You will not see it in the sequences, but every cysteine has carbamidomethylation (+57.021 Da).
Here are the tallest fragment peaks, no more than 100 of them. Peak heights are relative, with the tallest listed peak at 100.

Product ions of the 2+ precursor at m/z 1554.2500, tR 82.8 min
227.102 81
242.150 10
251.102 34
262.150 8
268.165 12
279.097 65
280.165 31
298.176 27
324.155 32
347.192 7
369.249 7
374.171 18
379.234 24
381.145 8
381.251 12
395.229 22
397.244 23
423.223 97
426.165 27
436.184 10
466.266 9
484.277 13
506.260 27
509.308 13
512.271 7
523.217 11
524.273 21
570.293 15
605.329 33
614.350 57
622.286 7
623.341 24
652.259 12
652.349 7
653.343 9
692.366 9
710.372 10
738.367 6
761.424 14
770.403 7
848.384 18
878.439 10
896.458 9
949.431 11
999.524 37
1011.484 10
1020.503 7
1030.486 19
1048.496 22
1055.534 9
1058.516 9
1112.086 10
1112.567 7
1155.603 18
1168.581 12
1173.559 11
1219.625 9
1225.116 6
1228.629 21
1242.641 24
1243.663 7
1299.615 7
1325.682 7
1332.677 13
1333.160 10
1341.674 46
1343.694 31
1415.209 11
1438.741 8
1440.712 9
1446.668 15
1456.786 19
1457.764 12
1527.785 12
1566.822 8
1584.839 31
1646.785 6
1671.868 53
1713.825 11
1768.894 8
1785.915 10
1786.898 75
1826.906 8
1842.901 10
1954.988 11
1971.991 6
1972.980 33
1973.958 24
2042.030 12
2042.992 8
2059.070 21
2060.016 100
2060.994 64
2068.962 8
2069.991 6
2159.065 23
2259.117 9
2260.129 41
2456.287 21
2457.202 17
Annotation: y3 (347.192), y6 (614.350), y7 (761.424), y9 (999.524), y11 (1155.603), y12 (1242.641), y13 (1343.694), y14 (1456.786), y16 (1584.839), y17 (1671.868), y18 (1786.898), y19 (1972.980), y20 (2060.016), y21 (2159.065), y22 (2260.129), y24^2 (1228.629), y26^2 (1341.674), y27^2 (1415.209), b2 (279.097), b3 (426.165), b4 (523.217), b5 (652.259), b7 (848.384), b8 (949.431), b9 (1048.496), y13-H2O (1325.682), y16-H2O (1566.822), y18-H2O (1768.894), y19-H2O (1954.988), y20-NH3 (2042.992), y24-H2O^2 (1219.625), y26-H2O^2 (1332.677), y26-NH3^2 (1333.160), b9-H2O (1030.486), a2 (251.102), a9 (1020.503), internal PE (227.102), internal LQ (242.150), internal PAV (268.165), internal PVT-H2O (280.165), internal PVT (298.176), internal PEP (324.155), internal FPE (374.171), internal PAVL (381.251), internal PVTV (397.244), internal PEPV (423.223), internal PVTVS (484.277), internal PAVLQ (509.308), internal PEPVT (524.273), internal PEPVTV (623.341)
Proposed sequence: DYFPEPVTVSWN[Deamidated]SGALTSGVHTFPAVLQS
Confidence in the match: confident, 99%
Modified residues: deamidation on N12; Theoretical neutral mass: 3106.4924 Da; Precursor mass error: -2.2 ppm; Backbone bonds with an ion: 19 of 28; Order not fixed by the main ion series: D1-Y2, P6-V7, G14-A15, G19-V20, H21-T22, P24-V26, L27-S29

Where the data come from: Material from Homo sapiens was analysed. The sample: material: serum antibodies; clinical group: pemphigus; extract: desmoglein affinity-purified (bound) fraction; method: LC-MS/MS, Q Exactive Plus. The method of fragmentation was HCD.